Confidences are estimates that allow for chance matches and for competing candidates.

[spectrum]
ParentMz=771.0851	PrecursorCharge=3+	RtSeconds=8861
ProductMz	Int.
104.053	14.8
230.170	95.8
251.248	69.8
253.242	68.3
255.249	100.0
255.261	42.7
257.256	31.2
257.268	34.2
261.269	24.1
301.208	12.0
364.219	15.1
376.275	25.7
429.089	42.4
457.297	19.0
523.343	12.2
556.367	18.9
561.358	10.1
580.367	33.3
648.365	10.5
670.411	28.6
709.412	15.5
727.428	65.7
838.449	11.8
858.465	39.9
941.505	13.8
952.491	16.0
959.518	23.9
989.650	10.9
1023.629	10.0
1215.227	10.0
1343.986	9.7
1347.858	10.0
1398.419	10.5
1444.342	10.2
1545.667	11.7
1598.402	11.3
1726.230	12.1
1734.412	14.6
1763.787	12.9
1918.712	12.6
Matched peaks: 376.275 -> y1; 523.343 -> y2; 580.367 -> y3; 709.412 -> y4; 838.449 -> y5; 952.491 -> y6; 457.297 -> b3; 556.367 -> b4; 670.411 -> b5; 727.428 -> b6; 858.465 -> b7; 959.518 -> b8; 941.505 -> b8-H2O; 104.053 -> imm. M; 230.170 -> cleaved tag
Leading candidate: (+229.16)-GLGVNGMTLSSLNEEGFK(+229.16) (99%)
PTMs: a TMT 6/10/11-plex tag on the N-terminus and a TMT 6/10/11-plex tag on K18; Chemical formula: C95[13C]8H169N23[15N]2O32S; Monoisotopic mass: 2310.2295 Da; Precursor error: +1.7 ppm; Bond coverage: 12 of 17; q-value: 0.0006; Source protein: Dihydropyrimidine dehydrogenase [NADP(+)] (A0A3Q2ED11); Position in protein: 260-277; Taxon: Cyprinodon variegatus; Neutral mass: 2310.233 Da

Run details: Biological source: Cyprinodon variegatus. Experimental condition: run type: fraction series; material: liver; sex: male; TMT mix: 5 ethinyl estradiol 100 ng/L pools and 5 solvent control (DMSO) pools; time: 7 days exposure. Proteolysis was carried out with trypsin. Acquisition instrument: LTQ Orbitrap Elite.